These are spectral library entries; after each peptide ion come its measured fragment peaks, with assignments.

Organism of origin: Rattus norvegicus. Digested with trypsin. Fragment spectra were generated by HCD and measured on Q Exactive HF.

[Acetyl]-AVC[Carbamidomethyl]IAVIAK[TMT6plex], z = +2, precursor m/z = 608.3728
102.056 4
110.072 4
120.081 13
133.043 10 imm. C(cam)
136.076 11
159.092 4
181.097 3
213.124 3 b2
217.144 5
230.149 5
230.171 30 tag ion
246.127 3
260.106 3
266.151 7
282.145 13
315.260 9
343.255 33
345.159 5 a3
373.153 12 b3
375.273 3
376.276 38 y1
378.241 5
395.229 9
408.274 35
447.314 23 y2
464.816 7
473.331 5
477.312 4
486.238 11 b4
489.361 10
505.280 7
515.340 16
528.839 5
529.338 66
557.275 12 b5
560.398 20 y3
561.411 4
562.353 6
571.863 3
576.793 4
579.361 4
579.861 52
581.314 5
593.361 7
593.859 100
615.333 4
659.469 14 y4
691.359 5
714.440 3
715.441 5
728.415 4
730.505 13 y5
744.376 5
790.464 3
804.444 3
843.588 3 y6
873.476 3
891.477 3
984.573 4
1002.581 3
1029.583 4
1032.594 3
1058.638 4
1059.627 3
Conf.: 99%

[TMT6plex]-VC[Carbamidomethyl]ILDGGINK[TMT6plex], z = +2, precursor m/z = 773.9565
110.072 20
120.081 11
136.076 9
175.119 9
230.171 100 tag ion
235.968 11
248.181 40
301.243 22 a1
329.239 43 b1
376.276 66 y1
400.276 9
410.747 11
442.323 18
487.788 12
489.265 14 b2
490.322 12 y2
499.345 39
530.329 10
544.325 19
548.325 30
565.980 12
566.315 8
602.353 17 b3
605.673 13
606.007 10
606.344 9
610.224 9
615.007 12
615.338 10
624.345 13
652.702 9
653.033 10
658.420 14
663.353 20
665.862 14
675.705 20
676.039 24
676.373 12
681.708 9
683.436 10
687.358 13
700.372 32
709.375 32
715.445 9 b4
717.448 48 y5
718.438 10
731.433 8
733.458 21
745.435 10
764.401 12
764.953 9 precursor-H2O++
765.444 16 precursor-NH3++
765.936 14
767.750 9
820.490 24
821.420 18
830.465 41 b5
832.474 15 y6
945.556 15 y7
950.463 10
1218.675 13 y9
1388.760 11
1389.768 24
1392.787 16
Conf.: 99%